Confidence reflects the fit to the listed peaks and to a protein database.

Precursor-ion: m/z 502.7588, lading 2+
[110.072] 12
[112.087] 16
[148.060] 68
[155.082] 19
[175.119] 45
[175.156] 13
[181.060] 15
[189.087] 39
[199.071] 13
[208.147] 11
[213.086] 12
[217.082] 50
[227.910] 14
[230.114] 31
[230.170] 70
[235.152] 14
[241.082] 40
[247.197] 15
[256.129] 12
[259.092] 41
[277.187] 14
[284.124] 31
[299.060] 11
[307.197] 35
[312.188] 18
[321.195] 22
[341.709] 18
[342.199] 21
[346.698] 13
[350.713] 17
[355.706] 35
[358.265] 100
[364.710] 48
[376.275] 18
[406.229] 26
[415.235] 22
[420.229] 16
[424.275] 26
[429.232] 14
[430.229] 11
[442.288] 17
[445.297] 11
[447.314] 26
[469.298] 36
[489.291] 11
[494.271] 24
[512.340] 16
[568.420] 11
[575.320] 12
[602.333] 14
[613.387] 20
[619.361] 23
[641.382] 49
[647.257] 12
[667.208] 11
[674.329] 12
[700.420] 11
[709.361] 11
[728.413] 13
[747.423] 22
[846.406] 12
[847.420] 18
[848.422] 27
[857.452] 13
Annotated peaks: 148.060 is y1+, 647.257 is y6+, 512.340 is b3+, 641.382 is b4+, 321.195 is b4++, 728.413 is b5+, 364.710 is b5++, 857.452 is b6+, 429.232 is b6++, 259.092 is y2-H2O+, 312.188 is b4-H2O++, 355.706 is b5-H2O++, 420.229 is b6-H2O++, 613.387 is a4+, 700.420 is a5+, 284.124 is internal PGE, 230.170 is cleaved tag
Top hit: K(+229.16)PGESEE [very weak]
Measured neutral mass: 1003.503 Da

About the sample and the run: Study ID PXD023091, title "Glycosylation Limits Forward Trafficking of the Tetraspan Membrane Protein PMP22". The sample analysed here came from Homo sapiens. The study asks how N-glycosylation and ER quality control factors limit plasma membrane trafficking of PMP22 and its Charcot-Marie-Tooth disease variants. Myc-tagged wild type, glycosylation-deficient N41Q and unstable L16P PMP22 were expressed in HEK293 cells and co-immunoprecipitated with anti-myc beads; interacting proteins were quantified by TMT 6-plex against mock (untagged) controls. Conditions of this sample: strain: HEK293; material: cell lysate; treatment: anti-myc co-immunoprecipitation (PMP22 bait); extract: anti-myc immunoprecipitate; method: TMT 6-plex, MudPIT LC-MS/MS. Enzymatic digestion was performed using trypsin. The method of fragmentation was HCD.